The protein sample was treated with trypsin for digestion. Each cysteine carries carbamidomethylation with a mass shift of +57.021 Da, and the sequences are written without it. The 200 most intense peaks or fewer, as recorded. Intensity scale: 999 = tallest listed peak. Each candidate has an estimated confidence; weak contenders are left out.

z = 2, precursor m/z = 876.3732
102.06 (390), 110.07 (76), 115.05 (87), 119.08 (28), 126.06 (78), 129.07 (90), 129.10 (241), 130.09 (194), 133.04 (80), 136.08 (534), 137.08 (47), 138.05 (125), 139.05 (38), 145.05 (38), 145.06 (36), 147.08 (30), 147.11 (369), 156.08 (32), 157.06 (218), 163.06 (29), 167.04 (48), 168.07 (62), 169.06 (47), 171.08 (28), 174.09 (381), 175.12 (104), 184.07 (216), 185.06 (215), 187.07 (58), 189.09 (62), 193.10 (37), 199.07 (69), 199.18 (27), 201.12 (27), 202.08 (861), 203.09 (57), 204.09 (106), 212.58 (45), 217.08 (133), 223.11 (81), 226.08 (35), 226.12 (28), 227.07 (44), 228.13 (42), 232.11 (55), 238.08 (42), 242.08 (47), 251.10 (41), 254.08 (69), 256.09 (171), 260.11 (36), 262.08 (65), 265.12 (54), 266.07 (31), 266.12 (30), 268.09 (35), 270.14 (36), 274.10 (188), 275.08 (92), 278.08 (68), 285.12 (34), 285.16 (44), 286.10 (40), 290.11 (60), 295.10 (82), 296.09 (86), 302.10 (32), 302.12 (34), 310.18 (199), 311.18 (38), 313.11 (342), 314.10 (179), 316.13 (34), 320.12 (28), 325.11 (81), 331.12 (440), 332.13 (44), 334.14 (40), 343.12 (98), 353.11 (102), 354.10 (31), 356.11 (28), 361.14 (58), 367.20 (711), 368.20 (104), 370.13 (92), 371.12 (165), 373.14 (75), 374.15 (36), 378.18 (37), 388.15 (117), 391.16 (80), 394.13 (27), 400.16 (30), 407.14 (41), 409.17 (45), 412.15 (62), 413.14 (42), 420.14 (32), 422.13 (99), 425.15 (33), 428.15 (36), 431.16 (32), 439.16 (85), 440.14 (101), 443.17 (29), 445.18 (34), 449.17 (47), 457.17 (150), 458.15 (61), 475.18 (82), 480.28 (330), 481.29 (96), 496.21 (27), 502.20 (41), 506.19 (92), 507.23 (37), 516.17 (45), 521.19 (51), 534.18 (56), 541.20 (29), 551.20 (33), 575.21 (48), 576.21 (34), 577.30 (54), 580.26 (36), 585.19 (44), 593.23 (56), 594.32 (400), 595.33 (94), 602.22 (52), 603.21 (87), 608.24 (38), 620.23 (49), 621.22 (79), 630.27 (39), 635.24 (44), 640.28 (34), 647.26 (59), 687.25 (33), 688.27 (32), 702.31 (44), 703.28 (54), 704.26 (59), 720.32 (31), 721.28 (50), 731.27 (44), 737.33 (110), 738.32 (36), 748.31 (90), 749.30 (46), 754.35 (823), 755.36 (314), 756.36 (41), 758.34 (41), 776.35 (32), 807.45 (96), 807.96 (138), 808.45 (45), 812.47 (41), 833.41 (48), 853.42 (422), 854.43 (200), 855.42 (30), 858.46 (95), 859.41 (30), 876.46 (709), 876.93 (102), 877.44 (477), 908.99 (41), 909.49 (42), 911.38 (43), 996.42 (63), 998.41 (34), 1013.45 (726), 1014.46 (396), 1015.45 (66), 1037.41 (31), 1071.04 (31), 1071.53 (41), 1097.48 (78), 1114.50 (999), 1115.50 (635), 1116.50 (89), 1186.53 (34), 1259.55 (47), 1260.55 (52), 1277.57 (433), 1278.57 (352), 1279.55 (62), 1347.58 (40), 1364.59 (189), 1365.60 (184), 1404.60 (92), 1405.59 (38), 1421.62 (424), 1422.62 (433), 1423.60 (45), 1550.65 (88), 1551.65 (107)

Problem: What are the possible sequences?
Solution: NSEGSYTCVCNLGYK 99%

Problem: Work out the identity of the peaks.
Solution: 1114.50 y9, 202.08 b2, 754.35 y6, 1013.45 y8, 367.20 y3, 1115.50 y9+i, 136.08 immonium Y, 331.12 b3, 1277.57 y10, 1422.62 y12+i, 1421.62 y12, 853.42 y7, 594.32 y5, 1014.46 y8+i, 102.06 immonium E, 174.09 a2, 147.11 y1, 1278.57 y10+i, 313.11 b3-18, 480.28 y4, 755.36 y6+i, 129.10 y1-18, 184.07 b2-18, 185.06 b2-17, 854.43 y7+i, 310.18 y2, 130.09 y1-17, 1364.59 y11, 274.10 int. SEG, 1365.60 y11+i, 314.10 b3-17, 256.09 int. SEG-18, 371.12 b4-17, 457.17 b5-18, 217.08 int. SE, 737.33 y6-17, 1551.65 y13+i, 368.20 y3+i, 481.29 y4+i, 595.33 y5+i, 1404.60 y12-17, 275.08 int. CN, 370.13 b4-18, 1116.50 y9+2i, 1550.65 y13, 475.18 b5, 223.11 int. SY-28, 133.04 immonium C(cam), 621.22 b6-17, 1097.48 y9-17, 199.07 int. SE-18, 262.08 int. TC, 189.09 int. SE-28, 458.15 b5-17, 187.07 int. EG, 203.09 b2+i, 534.18 int. CVCN, 232.11 int. CV-28, 577.30 y5-17, 265.12 int. YT, 1260.55 y10-17, 721.28 b7-18, 620.23 b6-18, 1259.55 y10-18, 169.06 int. EG-18, 137.08 immonium Y+i, 409.17 int. GSYT, 332.13 b3+i, 702.31 y12-18^2, 285.16 int. NLG, 228.13 int. NL, 251.10 int. SY, 407.14 int. YTC-18, 756.36 y6+2i, 1347.58 y11-17, 507.23 y8^2, 145.06 int. GS, 260.11 int. CV, 374.15 int. VCN, 445.18 int. CNLG, 425.15 int. YTC, 420.14 int. CVC

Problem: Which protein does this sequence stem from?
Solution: Adhesion G protein-coupled receptor E5 (Adgre5, Q9Z0M6), residues 88 to 102.

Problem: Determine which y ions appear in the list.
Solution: y1, y2, y3, y4, y5, y6, y7, y8, y9, y10, y11, y12 and y13.

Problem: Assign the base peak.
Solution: m/z 1114.50 corresponds to y9, i.e. the last 9 residues (TCVCNLGYK), charge 1+.